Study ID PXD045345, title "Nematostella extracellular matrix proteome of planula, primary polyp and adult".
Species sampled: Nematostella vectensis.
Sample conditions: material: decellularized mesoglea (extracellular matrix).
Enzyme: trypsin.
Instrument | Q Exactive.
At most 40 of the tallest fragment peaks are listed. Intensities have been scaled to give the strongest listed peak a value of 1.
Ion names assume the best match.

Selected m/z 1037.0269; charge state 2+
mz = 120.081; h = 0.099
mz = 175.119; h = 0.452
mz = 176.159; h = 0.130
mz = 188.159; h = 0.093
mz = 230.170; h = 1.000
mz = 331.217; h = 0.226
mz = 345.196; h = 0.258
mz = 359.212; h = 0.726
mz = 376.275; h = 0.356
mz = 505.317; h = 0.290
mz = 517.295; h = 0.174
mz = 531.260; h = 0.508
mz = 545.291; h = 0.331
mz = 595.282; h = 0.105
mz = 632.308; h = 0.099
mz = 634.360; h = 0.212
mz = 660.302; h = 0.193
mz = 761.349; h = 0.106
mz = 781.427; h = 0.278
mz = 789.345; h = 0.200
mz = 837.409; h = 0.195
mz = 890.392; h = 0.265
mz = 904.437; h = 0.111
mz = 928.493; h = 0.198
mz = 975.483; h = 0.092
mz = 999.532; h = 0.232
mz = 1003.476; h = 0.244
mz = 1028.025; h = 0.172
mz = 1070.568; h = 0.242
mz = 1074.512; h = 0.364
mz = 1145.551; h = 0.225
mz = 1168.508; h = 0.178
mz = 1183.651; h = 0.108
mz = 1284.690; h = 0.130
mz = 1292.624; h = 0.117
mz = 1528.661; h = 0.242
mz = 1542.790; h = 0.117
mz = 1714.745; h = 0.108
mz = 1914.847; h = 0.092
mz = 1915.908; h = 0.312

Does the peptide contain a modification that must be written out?
Reportable modification: yes; a TMT 6/10/11-plex tag on the N-terminus and a TMT 6/10/11-plex tag on K14.

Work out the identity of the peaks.
120.081 is F immonium, 230.170 is intact tag, 345.196 is b1, 376.275 is y1, 505.317 is y2, 531.260 is b3, 632.308 is a4, 634.360 is y3, 660.302 is b4, 761.349 is a5, 781.427 is y4, 789.345 is b5, 890.392 is b6, 928.493 is y5, 975.483 is a7, 999.532 is y6, 1003.476 is b7, 1028.025 is p-H2O 2+, 1070.568 is y7, 1074.512 is b8, 1145.551 is b9, 1183.651 is y8, 1284.690 is y9, 1292.624 is b10, 1542.790 is y11

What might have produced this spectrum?
(tmt)-DADEETLAAFFEEK(tmt)
Chance of being right: 0.99

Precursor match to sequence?
m/z calculated: 1037.0251. Resulting error: +1.8 ppm.